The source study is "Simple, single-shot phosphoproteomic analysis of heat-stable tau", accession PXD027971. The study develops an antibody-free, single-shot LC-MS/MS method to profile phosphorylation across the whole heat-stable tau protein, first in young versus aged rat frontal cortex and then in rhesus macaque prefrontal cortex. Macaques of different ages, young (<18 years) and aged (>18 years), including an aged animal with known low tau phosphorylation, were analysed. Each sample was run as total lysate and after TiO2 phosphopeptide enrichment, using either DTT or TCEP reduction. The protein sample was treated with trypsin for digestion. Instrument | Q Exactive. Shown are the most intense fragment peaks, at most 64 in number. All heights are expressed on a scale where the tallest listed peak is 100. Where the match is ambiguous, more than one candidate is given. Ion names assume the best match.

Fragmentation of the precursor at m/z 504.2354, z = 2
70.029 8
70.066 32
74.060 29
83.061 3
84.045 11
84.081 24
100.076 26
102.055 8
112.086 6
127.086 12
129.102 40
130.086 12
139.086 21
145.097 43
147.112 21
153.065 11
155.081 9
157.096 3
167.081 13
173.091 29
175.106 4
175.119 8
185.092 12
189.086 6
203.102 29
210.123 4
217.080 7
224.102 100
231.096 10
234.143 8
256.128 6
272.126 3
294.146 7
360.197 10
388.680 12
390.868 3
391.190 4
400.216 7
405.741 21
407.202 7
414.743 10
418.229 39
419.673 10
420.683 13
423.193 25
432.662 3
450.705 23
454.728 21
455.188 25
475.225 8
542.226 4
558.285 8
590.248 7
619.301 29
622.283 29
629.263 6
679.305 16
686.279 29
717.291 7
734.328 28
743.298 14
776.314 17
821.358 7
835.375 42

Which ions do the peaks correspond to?
mz,ion
147.112,y1+
234.143,y2+
418.229,y4+
619.301,y6+
734.328,y7+
835.375,y8+
173.091,b2+
129.102,y1-H2O+
130.086,y1-NH3+
400.216,y4-H2O+
155.081,b2-H2O+
256.128,b3-H2O+
145.097,a2+
70.066,imm(P)
74.060,imm(T)
84.081,imm(K-NH3)

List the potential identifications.
ATTDNSPSSK
Estimated confidence: 99%

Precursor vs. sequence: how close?
-0.5 ppm, based on a calculated m/z of 504.2356.

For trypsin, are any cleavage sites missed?
Missed sites: 0.